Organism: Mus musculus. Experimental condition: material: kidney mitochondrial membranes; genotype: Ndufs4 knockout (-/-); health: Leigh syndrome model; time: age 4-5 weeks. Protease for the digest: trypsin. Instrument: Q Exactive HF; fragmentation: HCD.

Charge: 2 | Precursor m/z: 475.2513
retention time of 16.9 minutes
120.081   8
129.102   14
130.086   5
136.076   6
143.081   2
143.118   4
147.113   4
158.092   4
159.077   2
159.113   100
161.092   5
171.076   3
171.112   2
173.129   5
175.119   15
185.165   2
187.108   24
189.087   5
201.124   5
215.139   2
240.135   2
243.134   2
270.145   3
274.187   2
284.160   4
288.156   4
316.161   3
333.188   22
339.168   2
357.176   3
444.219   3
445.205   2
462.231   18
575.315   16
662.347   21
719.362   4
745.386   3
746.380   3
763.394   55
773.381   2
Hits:
- SVTSLEGTR: confident, 99%
Modified residues: none | Monoisotopic mass: 948.4876 Da | Precursor mass error: +0.4 ppm | Share of listed intensity explained: 83% | Taxon: Mus musculus | Observed mass: 948.488 Da | Stretches of unproven order: S1-V2, G7-T8
Fragment ions: 158.092 y1-NH3, 159.077 int GT, 159.113 a2, 161.092 int TS-CO, 171.076 int TS-H2O, 173.129 int VT-CO, 175.119 y1, 187.108 b2, 189.087 int TS, 201.124 int VT, 215.139 int LE-CO, 243.134 int LE, 270.145 b3-H2O, 288.156 b3, 316.161 y3-NH3, 333.188 y3, 357.176 b4-H2O, 444.219 y4-H2O, 445.205 y4-NH3, 462.231 y4, 575.315 y5, 662.347 y6, 745.386 y7-H2O, 763.394 y7